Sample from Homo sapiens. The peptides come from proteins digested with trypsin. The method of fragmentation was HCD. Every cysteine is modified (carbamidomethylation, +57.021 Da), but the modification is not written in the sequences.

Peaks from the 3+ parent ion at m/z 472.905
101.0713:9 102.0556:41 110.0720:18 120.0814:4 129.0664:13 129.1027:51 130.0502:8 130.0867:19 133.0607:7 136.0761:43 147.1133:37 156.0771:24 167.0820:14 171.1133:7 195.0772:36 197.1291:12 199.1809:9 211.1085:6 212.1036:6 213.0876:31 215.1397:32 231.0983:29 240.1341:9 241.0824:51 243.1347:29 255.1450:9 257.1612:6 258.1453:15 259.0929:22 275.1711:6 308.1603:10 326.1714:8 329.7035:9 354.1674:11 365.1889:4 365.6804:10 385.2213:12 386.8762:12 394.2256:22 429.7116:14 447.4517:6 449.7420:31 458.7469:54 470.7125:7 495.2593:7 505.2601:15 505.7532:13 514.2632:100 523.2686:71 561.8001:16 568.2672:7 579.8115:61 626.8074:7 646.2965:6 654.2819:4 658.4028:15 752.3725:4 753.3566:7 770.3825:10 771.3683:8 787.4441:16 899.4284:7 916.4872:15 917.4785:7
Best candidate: EELEEEQRVQK
Confidence in the match: almost certain
Modified residues: none; Monoisotopic mass: 1415.6892 Da; Bond coverage: 7 of 10; Source protein: Matrix-remodeling-associated protein 7 (MXRA7, P84157); Position in protein: 160-170; Species: Homo sapiens; Precursor neutral mass: 1415.693 Da; Residues whose order the peaks leave open: Q7-V9
Ion assignments: 101.0713: immonium Q; 102.0556: a1; 129.1027: y1-H2O; 130.0867: y1-NH3; 147.1133: y1; 215.1397: int EL-CO; 231.0983: a2; 241.0824: b2-H2O; 243.1347: int EL; 257.1612: y4-NH3++; 258.1453: y2-NH3; 259.0929: b2; 275.1711: y2; 329.7035: y5++; 354.1674: b3-H2O; 385.2213: y6-H2O++; 386.8762: y9+++; 394.2256: y6++; 449.7420: y7-H2O++; 458.7469: y7++; 514.2632: y8-H2O++; 523.2686: y8++; 579.8115: y9++; 658.4028: y5; 787.4441: y6; 916.4872: y7